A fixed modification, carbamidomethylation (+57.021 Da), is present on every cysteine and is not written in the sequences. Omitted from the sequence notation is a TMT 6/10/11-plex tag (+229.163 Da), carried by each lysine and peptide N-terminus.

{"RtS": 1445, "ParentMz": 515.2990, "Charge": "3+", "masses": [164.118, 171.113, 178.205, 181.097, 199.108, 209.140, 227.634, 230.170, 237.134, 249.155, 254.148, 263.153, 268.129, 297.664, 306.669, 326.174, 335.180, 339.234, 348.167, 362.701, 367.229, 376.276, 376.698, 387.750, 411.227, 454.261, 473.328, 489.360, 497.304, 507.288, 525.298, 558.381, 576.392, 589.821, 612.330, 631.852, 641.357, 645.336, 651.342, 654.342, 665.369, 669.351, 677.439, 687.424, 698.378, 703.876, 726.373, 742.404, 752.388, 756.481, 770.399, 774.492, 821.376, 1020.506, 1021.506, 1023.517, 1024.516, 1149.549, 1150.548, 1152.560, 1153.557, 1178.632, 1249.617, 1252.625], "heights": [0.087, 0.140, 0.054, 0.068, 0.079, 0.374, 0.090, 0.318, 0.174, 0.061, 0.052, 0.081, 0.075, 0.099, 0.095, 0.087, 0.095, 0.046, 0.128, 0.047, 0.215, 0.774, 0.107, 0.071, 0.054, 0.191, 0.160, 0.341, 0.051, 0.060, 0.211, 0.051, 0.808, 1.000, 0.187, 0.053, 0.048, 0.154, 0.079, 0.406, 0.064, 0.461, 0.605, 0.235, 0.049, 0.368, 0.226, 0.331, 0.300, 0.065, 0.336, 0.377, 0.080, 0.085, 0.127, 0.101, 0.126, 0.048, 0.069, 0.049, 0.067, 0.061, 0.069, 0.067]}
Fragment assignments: 376.28 [y1], 489.36 [y2], 576.39 [y3], 677.44 [y4], 774.49 [y5], 387.75 [y5(2+)], 367.23 [b1], 454.26 [b2], 227.63 [b2(2+)], 525.30 [b3], 263.15 [b3(2+)], 612.33 [b4], 306.67 [b4(2+)], 669.35 [b5], 335.18 [b5(2+)], 770.40 [b6], 558.38 [y3-H2O], 756.48 [y5-H2O], 507.29 [b3-H2O], 254.15 [b3-H2O(2+)], 297.66 [b4-H2O(2+)], 651.34 [b5-H2O], 326.17 [b5-H2O(2+)], 752.39 [b6-H2O], 376.70 [b6-H2O(2+)], 339.23 [a1], 497.30 [a3], 641.36 [a5], 742.40 [a6], 171.11 [TP-CO internal], 181.10 [TP-H2O internal], 199.11 [TP internal], 230.17 [tag ion]
Peptide call: HSASGTPTSIK (confidence 99%)
Mods: only the fixed ones
Chemical formula: C61[13C]8H116N16[15N]2O21
Calculated mass: 1542.8772 Da
Matched intensity: 59%
Bond coverage: 10 of 10
Protein: Plasma kallikrein (Klkb1, P26262)
Protein positions: 170-180
Neutral mass: 1542.875 Da

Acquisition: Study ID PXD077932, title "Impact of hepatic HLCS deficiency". Derived from Mus musculus. Sample conditions: run type: fraction series; material: liver; genotype: Hlcs floxed; time: 24 h fasted; tmt mix: eGFP-injected control and iCre-injected Hlcs liver knockout; fraction: 3. The enzyme used for digestion was trypsin. Recorded with HCD fragmentation (instrument: Orbitrap Fusion Lumos).